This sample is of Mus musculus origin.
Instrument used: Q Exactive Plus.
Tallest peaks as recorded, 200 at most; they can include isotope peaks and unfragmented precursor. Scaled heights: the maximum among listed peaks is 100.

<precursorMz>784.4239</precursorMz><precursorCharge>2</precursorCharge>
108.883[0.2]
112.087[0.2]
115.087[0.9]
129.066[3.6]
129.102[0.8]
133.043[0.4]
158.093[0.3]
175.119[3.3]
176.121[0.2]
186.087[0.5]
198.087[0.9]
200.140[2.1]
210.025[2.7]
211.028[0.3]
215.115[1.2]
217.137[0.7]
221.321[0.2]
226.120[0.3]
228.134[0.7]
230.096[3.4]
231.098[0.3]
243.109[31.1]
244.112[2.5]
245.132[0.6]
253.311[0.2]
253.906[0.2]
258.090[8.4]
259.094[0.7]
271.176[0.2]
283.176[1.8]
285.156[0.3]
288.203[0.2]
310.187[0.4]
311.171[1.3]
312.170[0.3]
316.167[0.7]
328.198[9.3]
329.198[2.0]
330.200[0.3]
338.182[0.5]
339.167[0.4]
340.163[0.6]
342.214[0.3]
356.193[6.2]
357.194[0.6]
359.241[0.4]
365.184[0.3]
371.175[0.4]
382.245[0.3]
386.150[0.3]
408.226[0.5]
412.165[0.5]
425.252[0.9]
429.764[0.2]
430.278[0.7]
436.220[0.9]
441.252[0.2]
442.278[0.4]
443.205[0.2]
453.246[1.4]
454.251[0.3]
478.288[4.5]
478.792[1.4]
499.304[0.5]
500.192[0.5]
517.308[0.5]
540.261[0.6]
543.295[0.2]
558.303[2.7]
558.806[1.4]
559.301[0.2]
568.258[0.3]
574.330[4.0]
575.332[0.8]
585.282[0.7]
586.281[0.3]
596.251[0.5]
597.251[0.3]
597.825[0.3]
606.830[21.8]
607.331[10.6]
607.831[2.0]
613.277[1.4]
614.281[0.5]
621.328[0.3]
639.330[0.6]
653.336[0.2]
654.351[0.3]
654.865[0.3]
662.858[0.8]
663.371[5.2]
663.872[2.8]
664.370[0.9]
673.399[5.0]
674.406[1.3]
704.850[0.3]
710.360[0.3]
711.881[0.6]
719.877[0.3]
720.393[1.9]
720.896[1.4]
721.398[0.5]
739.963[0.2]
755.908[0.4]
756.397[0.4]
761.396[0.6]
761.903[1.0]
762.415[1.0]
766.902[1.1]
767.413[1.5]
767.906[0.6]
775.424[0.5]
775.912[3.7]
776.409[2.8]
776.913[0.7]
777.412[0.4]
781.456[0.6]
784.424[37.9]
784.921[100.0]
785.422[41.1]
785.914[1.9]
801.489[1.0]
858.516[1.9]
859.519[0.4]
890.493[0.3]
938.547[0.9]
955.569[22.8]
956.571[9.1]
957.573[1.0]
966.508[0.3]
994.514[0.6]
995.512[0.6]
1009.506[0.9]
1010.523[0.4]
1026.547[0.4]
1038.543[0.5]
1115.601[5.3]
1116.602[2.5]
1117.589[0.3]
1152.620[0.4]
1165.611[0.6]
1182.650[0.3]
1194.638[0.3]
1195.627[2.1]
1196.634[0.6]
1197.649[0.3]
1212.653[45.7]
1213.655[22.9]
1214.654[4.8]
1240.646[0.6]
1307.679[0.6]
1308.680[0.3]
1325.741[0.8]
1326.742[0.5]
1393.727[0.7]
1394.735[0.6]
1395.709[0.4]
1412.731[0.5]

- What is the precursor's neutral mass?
  In daltons, 1566.833, from (m/z − 1.00728) × 2.

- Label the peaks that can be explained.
  y1 (175.119), y2 (288.203), y3 (359.241), y4 (430.278), y5 (517.308), y6 (574.330), y7 (673.399), y8 (801.489), y9 (858.516), y9 2+ (429.764), y10 (955.569), y10 2+ (478.288), y11 (1115.601), y11 2+ (558.303), y12 (1212.653), y12 2+ (606.830), y13 (1325.741), y13 2+ (663.371), y14 2+ (720.393), y15 2+ (755.908), b2 (129.066), b3 (243.109), b4 (356.193), b5 (453.246), b6 (613.277), b10 (994.514), b15 (1393.727), y1-NH3 (158.093), y2-NH3 (271.176), y3-NH3 (342.214), y5-H2O (499.304), y10-NH3 (938.547), y12-H2O (1194.638), y12-NH3 (1195.627), y12-H2O 2+ (597.825), y13-NH3 2+ (654.865), y14-NH3 2+ (711.881), b4-H2O (338.182), b4-NH3 (339.167), b5-NH3 (436.220), b6-NH3 (596.251), a3 (215.115), a4 (328.198), a5 (425.252), a6 (585.282), a10 (966.508), precursor-H2O 2+ (775.424), precursor-NH3 2+ (775.912), precursor 2+ (784.424), internal-AN (186.087), internal-NL-CO (200.140), internal-NL (228.134), internal-PC[+57.0215]-CO (230.096), internal-PC[+57.0215] (258.090), internal-PGK (283.176), internal-LPC[+57.0215] (371.175), internal-PGKV (382.245), internal-PC[+57.0215]PG (412.165), internal-C[+57.0215]PGK (443.205), internal-PC[+57.0215]PGK (540.261), internal-PC[+57.0215]PGKV (639.330), immonium R-NH3 (112.087), immonium C(cam) (133.043), y1 isotope (176.121), internal-PC[+57.0215]-CO isotope (231.098), b3 isotope (244.112), internal-PC[+57.0215] isotope (259.094), a4 isotope (329.198), a4 2nd isotope (330.200), b4 isotope (357.194), b5 isotope (454.251), y10 2+ isotope (478.792), y11 2+ isotope (558.806), y11 2+ 2nd isotope (559.301), y6 isotope (575.332), a6 isotope (586.281), b6-NH3 isotope (597.251), y12 2+ isotope (607.331), y12 2+ 2nd isotope (607.831), b6 isotope (614.281), y13 2+ isotope (663.872), y13 2+ 2nd isotope (664.370), y7 isotope (674.406), y14 2+ isotope (720.896), y14 2+ 2nd isotope (721.398), y15 2+ isotope (756.397), precursor-NH3 2+ isotope (776.409), precursor-NH3 2+ 2nd isotope (776.913), precursor-NH3 2+ 3rd isotope (777.412), y9 isotope (859.519), y10 isotope (956.571), y10 2nd isotope (957.573), b10 isotope (995.512), y11 isotope (1116.602), y11 2nd isotope (1117.589), y12-NH3 isotope (1196.634), y12-NH3 2nd isotope (1197.649), y12 isotope (1213.655), y12 2nd isotope (1214.654), y13 isotope (1326.742), b15 isotope (1394.735)

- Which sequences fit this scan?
  GANLPC[+57.0215]PGKVGSAALR (very strong, 99%)

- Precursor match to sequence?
  The theoretical value, m/z 784.4223, yields a relative error of +2.0 ppm.

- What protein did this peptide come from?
  Treacle protein (Tcof1, O08784), residues 460 to 475.